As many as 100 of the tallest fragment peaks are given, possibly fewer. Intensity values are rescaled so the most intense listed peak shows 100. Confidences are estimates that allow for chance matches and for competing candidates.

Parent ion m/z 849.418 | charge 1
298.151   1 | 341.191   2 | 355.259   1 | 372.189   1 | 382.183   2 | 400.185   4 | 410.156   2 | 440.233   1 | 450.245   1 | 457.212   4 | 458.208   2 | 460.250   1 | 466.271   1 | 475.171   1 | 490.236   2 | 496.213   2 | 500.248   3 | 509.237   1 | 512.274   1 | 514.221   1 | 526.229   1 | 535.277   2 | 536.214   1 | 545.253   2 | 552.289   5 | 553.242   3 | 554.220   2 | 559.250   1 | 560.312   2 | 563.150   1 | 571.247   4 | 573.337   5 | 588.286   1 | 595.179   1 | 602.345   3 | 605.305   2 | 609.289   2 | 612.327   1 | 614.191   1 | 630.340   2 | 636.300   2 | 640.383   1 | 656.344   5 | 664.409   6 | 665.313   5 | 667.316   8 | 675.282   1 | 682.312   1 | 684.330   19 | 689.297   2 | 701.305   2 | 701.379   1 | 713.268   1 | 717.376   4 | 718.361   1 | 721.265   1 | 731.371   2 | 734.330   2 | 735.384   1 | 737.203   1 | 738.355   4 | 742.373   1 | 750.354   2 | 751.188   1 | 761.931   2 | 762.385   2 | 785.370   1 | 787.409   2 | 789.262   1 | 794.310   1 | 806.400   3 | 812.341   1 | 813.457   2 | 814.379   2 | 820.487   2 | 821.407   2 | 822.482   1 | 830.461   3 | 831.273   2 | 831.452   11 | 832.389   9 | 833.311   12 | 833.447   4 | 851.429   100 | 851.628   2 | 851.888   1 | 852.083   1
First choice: SPNTGGGLF - 99%
Mods: none | Calculated mass: 848.4028 Da | Bonds covered: 7 of 8 | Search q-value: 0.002 | Source protein: Nuclear pore complex protein Nup214 (NUP214, P35658) | Location: 1790-1798 | Taxon: Homo sapiens | Neutral mass: 848.411 Da | Residues the ladder does not order: N3-T4
Peak labels: a4 at 372.189, b4-H2O at 382.183, b4 at 400.185, y5 at 450.245, b5 at 457.212, b5 13C at 458.208, b6-H2O at 496.213, b6 at 514.221, b7-H2O at 553.242, b7-NH3 at 554.220, b7 at 571.247, a8 at 656.344, y7 at 665.313, b8-NH3 at 667.316, b8 at 684.330, y8 at 762.385, parent-NH3 at 832.389

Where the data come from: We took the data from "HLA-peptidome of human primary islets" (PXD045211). Sample organism: Homo sapiens. Sample conditions: material: pancreatic islets; clinical group: non-diabetic donor; treatment: none (untreated); extract: HLA class I-bound peptides (W6/32 immunoprecipitation). These are peptides measured without any protease digest. Mass spectrometer: timsTOF SCP.